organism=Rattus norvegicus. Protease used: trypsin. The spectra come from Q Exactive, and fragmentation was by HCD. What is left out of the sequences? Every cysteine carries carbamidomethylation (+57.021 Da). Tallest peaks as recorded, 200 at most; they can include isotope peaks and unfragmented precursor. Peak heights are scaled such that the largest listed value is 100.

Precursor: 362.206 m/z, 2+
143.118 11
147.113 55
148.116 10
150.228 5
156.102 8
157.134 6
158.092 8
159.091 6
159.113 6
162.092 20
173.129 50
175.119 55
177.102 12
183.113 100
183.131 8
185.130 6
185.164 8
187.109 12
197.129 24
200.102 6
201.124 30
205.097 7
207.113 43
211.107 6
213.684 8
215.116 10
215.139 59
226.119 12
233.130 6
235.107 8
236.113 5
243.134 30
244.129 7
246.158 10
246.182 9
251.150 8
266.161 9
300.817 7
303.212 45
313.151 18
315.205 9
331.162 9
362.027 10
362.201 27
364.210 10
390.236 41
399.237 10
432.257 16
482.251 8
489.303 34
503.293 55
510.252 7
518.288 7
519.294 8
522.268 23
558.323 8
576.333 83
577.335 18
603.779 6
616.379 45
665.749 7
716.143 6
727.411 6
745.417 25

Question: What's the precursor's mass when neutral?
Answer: It is 722.397 Da, since (m/z − 1.00728) × 2 gives that value.

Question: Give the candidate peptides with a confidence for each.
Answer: FSVSGVK (probable)

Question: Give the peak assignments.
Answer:
  147.113 y1 +K
  246.182 y2 +V
  390.236 y4 +SG
  489.303 y5 +V
  576.333 y6 +S
  235.107 b2 +FS
  187.109 y4-NH3^2
  558.323 y6-H2O
  207.113 a2
  226.119 internal-VSG-H2O
  244.129 internal-VSG
  331.162 internal-SVSG
  148.116 y1 13C
  577.335 y6 13C
Probably mixed in: EVIEIAEKR, charge 3, m/z 362.88; its peaks: y1 175.119, y2 303.212, y3 432.257, y4 503.293, y5 616.379, y6 745.417